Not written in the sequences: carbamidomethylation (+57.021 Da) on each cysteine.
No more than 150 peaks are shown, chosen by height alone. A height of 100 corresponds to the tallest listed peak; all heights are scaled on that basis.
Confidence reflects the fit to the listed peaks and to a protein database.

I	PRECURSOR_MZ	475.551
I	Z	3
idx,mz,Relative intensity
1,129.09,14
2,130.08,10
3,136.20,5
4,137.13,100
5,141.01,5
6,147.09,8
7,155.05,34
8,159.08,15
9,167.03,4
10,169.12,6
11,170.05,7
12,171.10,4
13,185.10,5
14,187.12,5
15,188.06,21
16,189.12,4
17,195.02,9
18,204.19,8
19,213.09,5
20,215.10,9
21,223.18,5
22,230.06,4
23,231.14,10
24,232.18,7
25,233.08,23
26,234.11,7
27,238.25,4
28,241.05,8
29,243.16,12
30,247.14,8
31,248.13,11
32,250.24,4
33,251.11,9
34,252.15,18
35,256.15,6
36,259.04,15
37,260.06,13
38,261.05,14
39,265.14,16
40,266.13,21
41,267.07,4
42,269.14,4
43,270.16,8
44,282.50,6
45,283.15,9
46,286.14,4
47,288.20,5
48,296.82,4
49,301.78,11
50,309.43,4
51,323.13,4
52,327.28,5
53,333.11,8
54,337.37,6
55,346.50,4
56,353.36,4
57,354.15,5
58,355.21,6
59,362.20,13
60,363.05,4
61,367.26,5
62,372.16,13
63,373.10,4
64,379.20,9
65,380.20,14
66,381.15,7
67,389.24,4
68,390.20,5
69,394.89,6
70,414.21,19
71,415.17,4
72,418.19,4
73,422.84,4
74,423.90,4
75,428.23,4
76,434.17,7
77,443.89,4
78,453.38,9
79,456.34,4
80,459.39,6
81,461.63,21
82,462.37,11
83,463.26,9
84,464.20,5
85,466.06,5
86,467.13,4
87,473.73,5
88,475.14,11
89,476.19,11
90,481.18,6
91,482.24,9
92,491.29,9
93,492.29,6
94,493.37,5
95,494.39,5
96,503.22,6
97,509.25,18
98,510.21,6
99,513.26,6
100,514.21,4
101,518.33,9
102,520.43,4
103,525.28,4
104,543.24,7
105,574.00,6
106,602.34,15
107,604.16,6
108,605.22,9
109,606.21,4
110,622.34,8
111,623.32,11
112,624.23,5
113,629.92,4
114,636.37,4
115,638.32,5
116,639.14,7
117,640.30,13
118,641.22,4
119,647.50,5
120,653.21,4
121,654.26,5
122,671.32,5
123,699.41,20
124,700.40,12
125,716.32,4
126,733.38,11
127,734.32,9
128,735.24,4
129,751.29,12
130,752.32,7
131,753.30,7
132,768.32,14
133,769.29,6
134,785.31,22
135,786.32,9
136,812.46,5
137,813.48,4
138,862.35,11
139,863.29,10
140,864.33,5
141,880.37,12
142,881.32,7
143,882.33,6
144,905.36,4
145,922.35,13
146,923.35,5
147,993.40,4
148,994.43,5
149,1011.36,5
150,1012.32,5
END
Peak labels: 137.13 y1-H2O, 155.05 y1, 233.08 a2, 261.05 b2, 265.14 y2-H2O, 266.13 y2-NH3, 283.15 y2, 414.21 y3, 415.17 y3 M+1, 461.63 y7 2+, 503.22 b4, 518.33 y8 2+, 543.24 y4, 640.30 b5, 641.22 b5 M+1, 671.32 y5, 768.32 y6-NH3, 769.29 y6-NH3 M+1, 785.31 y6, 786.32 y6 M+1, 922.35 y7, 923.35 y7 M+1, 1011.36 b8
First choice: MEELHNQEMQK(+8.01)
Probability: 0.99
Measured neutral mass: 1423.631 Da | Order not fixed by the main ion series: M1-E2

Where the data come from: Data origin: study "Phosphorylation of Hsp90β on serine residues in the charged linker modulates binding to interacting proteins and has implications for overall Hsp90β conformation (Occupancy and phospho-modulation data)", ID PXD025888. Sample from Homo sapiens. Measurements were performed with Orbitrap Fusion as the instrument. Fragments were measured at unit resolution, so match them within 0.5 m/z.